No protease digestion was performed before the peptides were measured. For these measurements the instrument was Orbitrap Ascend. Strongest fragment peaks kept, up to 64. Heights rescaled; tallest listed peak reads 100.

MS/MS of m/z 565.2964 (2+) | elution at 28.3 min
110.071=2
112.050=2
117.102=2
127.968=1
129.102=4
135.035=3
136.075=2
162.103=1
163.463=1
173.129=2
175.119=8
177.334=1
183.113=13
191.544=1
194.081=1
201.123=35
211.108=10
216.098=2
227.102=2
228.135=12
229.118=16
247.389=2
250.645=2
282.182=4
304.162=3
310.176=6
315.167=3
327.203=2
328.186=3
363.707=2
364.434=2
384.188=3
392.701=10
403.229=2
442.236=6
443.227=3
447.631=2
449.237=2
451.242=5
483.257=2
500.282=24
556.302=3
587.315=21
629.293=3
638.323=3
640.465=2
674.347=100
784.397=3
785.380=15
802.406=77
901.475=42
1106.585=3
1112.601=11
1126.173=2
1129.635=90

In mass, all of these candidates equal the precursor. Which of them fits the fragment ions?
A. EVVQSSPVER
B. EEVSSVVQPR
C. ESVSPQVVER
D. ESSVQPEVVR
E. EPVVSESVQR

Final answer: A, EVVQSSPVER. b and y ions matched: 11 for A, 1 for B, 3 for C, 1 for D and 2 for E.

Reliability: 0.99
Fragment assignments: {"y1": 175.119, "a2": 201.123, "b2-H2O": 211.108, "internal QS": 216.098, "internal VQ": 228.135, "b2": 229.118, "y2": 304.162, "b3-H2O": 310.176, "internal VQS": 315.167, "internal VVQ": 327.203, "b3": 328.186, "y7-H2O++": 392.701, "y3": 403.229, "y8-H2O++": 442.236, "y8++": 451.242, "y4-NH3": 483.257, "y4": 500.282, "y5": 587.315, "y6": 674.347, "y7-H2O": 784.397, "y7-NH3": 785.380, "y7": 802.406, "y8": 901.475}